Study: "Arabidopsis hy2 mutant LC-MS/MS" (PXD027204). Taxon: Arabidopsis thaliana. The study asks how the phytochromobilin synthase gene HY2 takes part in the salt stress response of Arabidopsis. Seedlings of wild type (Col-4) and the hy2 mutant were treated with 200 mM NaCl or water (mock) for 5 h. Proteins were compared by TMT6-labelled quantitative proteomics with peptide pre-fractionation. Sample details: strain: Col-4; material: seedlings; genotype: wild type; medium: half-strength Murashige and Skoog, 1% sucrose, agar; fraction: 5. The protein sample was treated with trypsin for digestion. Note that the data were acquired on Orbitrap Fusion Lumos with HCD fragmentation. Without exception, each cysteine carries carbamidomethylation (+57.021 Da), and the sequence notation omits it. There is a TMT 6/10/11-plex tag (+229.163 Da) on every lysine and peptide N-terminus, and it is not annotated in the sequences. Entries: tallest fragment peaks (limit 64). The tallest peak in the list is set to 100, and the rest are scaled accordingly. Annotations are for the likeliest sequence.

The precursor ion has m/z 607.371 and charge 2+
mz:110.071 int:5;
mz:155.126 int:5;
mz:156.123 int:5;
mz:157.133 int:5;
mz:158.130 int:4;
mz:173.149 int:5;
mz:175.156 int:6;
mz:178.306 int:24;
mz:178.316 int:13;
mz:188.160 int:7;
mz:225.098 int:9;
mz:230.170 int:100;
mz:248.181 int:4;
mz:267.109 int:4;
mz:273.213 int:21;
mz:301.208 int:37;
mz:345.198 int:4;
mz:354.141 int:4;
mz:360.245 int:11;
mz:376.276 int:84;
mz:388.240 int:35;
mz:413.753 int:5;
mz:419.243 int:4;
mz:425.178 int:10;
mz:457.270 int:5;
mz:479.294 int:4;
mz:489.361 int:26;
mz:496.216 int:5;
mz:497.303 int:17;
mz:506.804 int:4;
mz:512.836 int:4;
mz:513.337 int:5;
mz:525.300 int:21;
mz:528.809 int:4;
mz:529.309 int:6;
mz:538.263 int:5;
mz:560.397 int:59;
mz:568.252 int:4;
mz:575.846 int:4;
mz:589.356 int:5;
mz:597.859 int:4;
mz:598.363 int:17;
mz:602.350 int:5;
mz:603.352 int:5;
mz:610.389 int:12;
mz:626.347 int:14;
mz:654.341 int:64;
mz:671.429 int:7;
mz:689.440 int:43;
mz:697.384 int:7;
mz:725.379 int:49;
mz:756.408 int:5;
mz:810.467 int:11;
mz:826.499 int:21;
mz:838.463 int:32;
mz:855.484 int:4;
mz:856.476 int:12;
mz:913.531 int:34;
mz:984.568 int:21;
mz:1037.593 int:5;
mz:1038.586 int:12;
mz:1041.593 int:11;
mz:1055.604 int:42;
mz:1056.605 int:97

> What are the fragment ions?
mz,ion
110.071,Imm-H
225.098,internal SH
230.170,cleaved tag
267.109,internal HE
273.213,a1
301.208,b1
354.141,internal SHE
360.245,a2
376.276,y1
388.240,b2
413.753,y5^2
425.178,internal SHEA
457.270,y6^2
489.361,y2
497.303,a3
525.300,b3
560.397,y3
598.363,p-H2O^2
626.347,a4
654.341,b4
671.429,y4-H2O
689.440,y4
697.384,a5
725.379,b5
810.467,a6
826.499,y5
838.463,b6
913.531,y6

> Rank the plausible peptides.
1. ASHEAIK - 99%

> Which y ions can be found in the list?
y1, y2, y3, y4, y5 and y6.

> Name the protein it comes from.
KDEL-tailed cysteine endopeptidase CEP3 (CEP3, Q9STL5), residues 50 to 56 (shared; other genes: 2).